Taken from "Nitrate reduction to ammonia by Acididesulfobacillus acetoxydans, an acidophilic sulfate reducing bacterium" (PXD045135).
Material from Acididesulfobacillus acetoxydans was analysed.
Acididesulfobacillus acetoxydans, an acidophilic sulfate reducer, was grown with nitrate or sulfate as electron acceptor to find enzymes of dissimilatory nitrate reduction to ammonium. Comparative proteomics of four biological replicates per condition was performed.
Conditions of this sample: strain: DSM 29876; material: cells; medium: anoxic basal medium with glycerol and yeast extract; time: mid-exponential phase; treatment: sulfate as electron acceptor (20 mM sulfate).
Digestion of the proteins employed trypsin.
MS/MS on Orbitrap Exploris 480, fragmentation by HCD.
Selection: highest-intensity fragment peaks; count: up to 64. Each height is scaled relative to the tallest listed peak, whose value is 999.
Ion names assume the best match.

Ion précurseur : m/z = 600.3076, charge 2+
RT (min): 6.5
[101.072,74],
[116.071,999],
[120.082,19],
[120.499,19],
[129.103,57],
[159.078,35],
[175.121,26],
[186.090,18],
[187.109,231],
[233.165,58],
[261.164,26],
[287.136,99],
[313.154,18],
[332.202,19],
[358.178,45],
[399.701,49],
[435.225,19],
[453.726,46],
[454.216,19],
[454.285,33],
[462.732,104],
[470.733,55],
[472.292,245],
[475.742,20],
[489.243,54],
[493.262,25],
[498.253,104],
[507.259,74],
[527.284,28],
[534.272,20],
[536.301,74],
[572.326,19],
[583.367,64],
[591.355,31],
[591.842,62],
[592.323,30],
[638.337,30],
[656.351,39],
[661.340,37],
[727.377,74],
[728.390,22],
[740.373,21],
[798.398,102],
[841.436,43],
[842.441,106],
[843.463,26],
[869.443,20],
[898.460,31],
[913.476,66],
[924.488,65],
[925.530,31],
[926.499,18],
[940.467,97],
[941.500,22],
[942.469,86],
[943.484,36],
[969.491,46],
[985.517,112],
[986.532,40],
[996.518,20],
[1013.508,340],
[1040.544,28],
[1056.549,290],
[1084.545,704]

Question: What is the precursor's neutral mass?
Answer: In daltons, 1198.601, from (m/z − 1.00728) × 2.

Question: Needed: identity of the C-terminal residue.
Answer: P, proline.

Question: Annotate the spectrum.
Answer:
y1 116.071
y2 187.109
y8 842.441
y9 913.476
b2 159.078
b3 287.136
b4 358.178
b7 740.373
b9 942.469
b10 1013.508
b10²⁺ 507.259
b11 1084.545
y7-H2O 727.377
b9-H2O²⁺ 462.732
b10-H2O²⁺ 498.253
a10 985.517
a11 1056.549
GQ internal 186.090
immonium Q 101.072

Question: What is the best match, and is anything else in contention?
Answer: {"TGQAPRETTAAP": 0.99}

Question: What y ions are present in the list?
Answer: y1, y2, y8 and y9.

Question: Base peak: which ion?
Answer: It is y1 at m/z 116.071: the last residue (P), charge 1+.

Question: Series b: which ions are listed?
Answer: b2, b3, b4, b7, b9, b10 and b11.

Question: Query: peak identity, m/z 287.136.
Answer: The m/z 287.136 peak is b3, meaning the first 3 residues (TGQ), charge 1+.